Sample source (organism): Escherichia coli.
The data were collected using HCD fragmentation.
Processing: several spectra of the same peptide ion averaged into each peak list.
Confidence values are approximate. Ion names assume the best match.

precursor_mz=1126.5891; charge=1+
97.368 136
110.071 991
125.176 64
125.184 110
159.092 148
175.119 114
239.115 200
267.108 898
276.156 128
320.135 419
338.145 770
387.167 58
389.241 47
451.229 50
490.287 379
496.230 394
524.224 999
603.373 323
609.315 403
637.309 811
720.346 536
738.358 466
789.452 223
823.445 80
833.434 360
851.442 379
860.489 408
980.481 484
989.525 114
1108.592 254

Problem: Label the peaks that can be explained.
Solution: 276.16 = y2 +EK, 389.24 = y3 +L, 490.29 = y4 +T, 603.37 = y5 +I, 789.45 = y6 +W, 860.49 = y7 +A, 989.53 = y8 +E, 267.11 = b2 +HE, 338.15 = b3 +A, 524.22 = b4 +W, 637.31 = b5 +I, 738.36 = b6 +T, 851.44 = b7 +L, 980.48 = b8 +E, 720.35 = b6-H2O, 833.43 = b7-H2O, 239.12 = a2, 496.23 = a4, 609.32 = a5, 823.45 = a7, 387.17 = int(EAW), 110.07 = immonium H, 159.09 = immonium W

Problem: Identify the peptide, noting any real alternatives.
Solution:
- HEAWITLEK - 99%

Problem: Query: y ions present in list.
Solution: y2, y3, y4, y5, y6, y7 and y8.